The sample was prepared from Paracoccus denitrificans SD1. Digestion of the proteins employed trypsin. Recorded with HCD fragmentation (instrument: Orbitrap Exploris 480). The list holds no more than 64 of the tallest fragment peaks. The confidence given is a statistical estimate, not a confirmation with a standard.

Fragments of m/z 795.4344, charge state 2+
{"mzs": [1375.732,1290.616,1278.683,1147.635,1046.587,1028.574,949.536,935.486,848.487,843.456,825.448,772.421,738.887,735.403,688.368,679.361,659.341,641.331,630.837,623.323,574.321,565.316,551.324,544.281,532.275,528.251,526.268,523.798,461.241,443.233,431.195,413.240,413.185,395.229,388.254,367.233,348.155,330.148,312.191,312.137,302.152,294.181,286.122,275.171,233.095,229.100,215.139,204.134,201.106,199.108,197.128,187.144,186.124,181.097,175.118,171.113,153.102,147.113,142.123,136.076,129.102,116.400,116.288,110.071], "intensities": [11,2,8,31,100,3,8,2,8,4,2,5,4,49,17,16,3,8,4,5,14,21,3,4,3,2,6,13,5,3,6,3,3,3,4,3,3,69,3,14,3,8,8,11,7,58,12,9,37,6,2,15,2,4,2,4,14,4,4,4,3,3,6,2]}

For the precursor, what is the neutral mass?
The calculation (m/z − 1.00728) × 2 returns 1588.854 Da.

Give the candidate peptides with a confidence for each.
ITPMTPTLPSYIAGK
Estimated confidence: confident, 99%

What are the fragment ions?
129.102: y1-H2O
136.076: Imm-Y
147.113: y1
171.113: int(TP-CO)
181.097: int(TP-H2O)
186.124: y2-H2O
187.144: a2
197.128: b2-H2O
199.108: int(TP)
201.106: int(PM-CO)
204.134: y2
215.139: b2
229.100: int(PM)
233.095: int(MT)
275.171: y3
294.181: b3-H2O
312.137: int(TPM-H2O)
312.191: b3
330.148: int(TPM)
348.155: int(PSY)
388.254: y4
413.240: int(TPTL)
431.195: int(TPMT)
443.233: b4
461.241: int(LPSY)
523.798: y10^2+
526.268: b5-H2O
528.251: int(PMTPT)
532.275: int(PSYIA)
544.281: b5
551.324: y5
565.316: y11-H2O^2+
574.321: y11^2+
623.323: b6-H2O
630.837: y12-H2O^2+
641.331: b6
659.341: int(PTLPSY)
679.361: y13-H2O^2+
688.368: y13^2+
735.403: y7
738.887: y14^2+
848.487: y8
949.536: y9
1028.574: y10-H2O
1046.587: y10
1147.635: y11
1278.683: y12
1375.732: y13

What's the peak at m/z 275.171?
That peak, m/z 275.171, is y3: the last 3 residues (AGK), charge 1+.

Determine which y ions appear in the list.
y1, y2, y3, y4, y5, y7, y8, y9, y10, y11, y12, y13 and y14.

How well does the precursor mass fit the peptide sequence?
Against the calculated m/z of 795.4340, the error is +0.5 ppm.